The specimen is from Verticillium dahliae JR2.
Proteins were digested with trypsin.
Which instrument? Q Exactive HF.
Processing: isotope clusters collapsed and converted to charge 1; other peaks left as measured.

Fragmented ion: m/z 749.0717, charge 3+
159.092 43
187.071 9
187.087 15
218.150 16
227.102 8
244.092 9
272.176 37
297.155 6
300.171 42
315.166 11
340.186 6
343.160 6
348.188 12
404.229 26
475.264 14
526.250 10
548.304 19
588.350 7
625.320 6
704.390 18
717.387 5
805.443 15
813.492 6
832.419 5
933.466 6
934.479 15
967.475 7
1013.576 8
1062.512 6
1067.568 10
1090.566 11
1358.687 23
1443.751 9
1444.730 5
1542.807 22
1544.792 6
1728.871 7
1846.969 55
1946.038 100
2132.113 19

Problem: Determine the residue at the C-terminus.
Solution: Residue: lysine (K).

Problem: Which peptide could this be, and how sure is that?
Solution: IWVTFRPIVAETDELAWAK
Probability correct: 0.99

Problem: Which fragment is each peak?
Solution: 159.092 imm W; 218.150 y2; 272.176 a2; 300.171 b2; 404.229 y3; 475.264 y4; 588.350 y5; 717.387 y6; 832.419 y7; 933.466 y8; 1062.512 y9; 1846.969 y16; 1946.038 y17; 2132.113 y18

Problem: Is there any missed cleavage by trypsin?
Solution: None present.

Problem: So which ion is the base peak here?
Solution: Ion y17 is the peak at m/z 1946.038: the last 17 residues (VTFRPIVAETDELAWAK), charge 1+.